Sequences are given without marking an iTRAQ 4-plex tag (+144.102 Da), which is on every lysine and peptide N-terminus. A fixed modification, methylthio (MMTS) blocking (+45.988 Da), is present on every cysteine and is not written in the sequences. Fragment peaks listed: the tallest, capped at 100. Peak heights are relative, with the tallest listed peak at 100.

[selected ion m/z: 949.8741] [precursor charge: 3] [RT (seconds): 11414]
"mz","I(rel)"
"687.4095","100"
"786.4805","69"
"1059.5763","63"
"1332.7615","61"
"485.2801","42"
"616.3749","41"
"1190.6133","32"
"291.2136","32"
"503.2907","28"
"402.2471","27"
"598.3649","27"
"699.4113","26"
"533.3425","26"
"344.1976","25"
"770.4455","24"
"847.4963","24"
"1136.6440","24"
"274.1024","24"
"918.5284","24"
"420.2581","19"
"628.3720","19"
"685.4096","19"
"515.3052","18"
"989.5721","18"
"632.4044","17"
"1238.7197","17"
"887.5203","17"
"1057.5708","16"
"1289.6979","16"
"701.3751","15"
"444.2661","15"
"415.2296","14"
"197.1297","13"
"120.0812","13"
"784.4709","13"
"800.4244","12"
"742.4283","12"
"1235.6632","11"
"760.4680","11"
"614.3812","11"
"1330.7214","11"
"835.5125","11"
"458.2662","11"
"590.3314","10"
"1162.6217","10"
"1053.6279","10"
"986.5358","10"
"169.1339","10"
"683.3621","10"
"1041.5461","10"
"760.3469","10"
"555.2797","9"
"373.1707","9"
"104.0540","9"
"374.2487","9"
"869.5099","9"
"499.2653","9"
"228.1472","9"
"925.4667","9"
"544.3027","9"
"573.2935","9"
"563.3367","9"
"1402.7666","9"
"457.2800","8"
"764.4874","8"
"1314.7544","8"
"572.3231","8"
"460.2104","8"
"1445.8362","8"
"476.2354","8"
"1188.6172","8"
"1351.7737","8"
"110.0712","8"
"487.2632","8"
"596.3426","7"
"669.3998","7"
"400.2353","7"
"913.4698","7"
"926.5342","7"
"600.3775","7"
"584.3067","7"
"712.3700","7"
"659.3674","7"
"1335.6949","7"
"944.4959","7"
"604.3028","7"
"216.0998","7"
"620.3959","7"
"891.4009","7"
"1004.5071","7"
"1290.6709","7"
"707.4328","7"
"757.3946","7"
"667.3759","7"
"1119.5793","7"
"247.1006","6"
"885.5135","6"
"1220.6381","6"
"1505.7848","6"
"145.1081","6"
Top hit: GTVTLAVTGDMVLLPVFAASQVLEK (0.99)
Mods: only the fixed ones
Calculated mass: 2846.6071 Da
Mass error: -2.3 ppm
Bonds covered: 20 of 24
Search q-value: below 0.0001
Protein: Phosphoketolase (DN052_07850, A0A2W1K3I8)
Protein positions: 605-629
Species: Acidithiobacillus ferrooxidans
Observed mass: 2846.600 Da
Residues whose order the peaks leave open: G1-V3, G9-D10, P15-V16
Peaks accounted for:
104.05: imm(M)
120.08: imm(F)
145.11: intact tag
169.13: internal-PV-CO
197.13: internal-PV
274.10: internal-TGD
291.21: y1
344.20: internal-MVL
373.17: internal-VTGD
374.25: a3
402.25: b3
415.23: internal-PVFA
420.26: y2
457.28: internal-MVLL
485.28: b4-H2O
503.29: b4
533.34: y3
598.36: b5-H2O
616.37: b5
632.40: y4
669.40: b6-H2O
687.41: b6
760.47: y5
786.48: b7
847.50: y6
869.51: b8-H2O
887.52: b8
918.53: y7
926.53: b9-H2O
989.57: y8
1059.58: b10
1136.64: y9
1162.62: a11
1190.61: b11
1289.70: b12
1314.75: y11-H2O
1332.76: y11
1402.77: b13
1445.84: y12

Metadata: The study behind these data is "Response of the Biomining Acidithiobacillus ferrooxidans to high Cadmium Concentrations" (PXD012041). The sample derives from Acidithiobacillus ferrooxidans ATCC 53993. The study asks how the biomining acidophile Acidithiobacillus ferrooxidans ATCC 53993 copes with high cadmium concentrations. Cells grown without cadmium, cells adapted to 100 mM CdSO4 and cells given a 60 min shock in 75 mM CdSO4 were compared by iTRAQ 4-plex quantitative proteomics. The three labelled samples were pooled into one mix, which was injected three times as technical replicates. Recorded for this sample: strain: ATCC 53993; material: cells; itraq mix: control (114), adapted to 100 mM CdSO4 (115), 60 min shock in 75 mM CdSO4 (116). Cleaved with trypsin. Acquisition was done on TripleTOF 5600.